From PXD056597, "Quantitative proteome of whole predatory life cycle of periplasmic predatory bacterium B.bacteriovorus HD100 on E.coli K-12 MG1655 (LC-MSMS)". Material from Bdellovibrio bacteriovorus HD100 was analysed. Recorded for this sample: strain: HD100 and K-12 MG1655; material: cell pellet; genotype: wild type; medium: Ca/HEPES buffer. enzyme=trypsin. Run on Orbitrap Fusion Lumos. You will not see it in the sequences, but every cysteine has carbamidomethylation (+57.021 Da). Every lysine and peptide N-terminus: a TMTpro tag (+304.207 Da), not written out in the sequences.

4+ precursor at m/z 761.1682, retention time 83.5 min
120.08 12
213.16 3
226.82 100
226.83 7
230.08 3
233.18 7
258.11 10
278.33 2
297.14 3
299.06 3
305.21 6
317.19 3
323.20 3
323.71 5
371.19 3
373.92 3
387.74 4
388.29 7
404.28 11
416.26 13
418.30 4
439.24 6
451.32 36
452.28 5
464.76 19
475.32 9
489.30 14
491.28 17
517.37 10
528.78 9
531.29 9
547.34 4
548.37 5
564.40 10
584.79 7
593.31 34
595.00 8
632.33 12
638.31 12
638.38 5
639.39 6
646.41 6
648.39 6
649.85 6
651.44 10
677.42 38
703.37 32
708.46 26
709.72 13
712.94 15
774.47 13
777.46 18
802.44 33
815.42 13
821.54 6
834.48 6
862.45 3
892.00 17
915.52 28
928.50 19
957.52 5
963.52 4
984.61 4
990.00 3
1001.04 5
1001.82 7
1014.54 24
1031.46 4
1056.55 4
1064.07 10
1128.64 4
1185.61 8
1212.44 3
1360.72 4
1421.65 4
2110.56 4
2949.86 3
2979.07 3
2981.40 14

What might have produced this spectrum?
#1 VIEQFKAENDMNVLVATDVAAR, secure

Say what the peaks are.
120.08 → F immonium
305.21 → tag ion
317.19 → y3
371.19 → internal IEQ
404.28 → b1
416.26 → y4
517.37 → b2
531.29 → y5
632.33 → y6
646.41 → b3
677.42 → b6²⁺
703.37 → y7
712.94 → b7²⁺
774.47 → b4
777.46 → b8²⁺
802.44 → y8
834.48 → b9²⁺
892.00 → b10²⁺
915.52 → y9
957.52 → b11²⁺
1014.54 → b12²⁺
1064.07 → b13²⁺
1128.64 → y11

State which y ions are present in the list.
y3, y4, y5, y6, y7, y8, y9 and y11.

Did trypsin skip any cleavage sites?
The peptide has 1, after K6.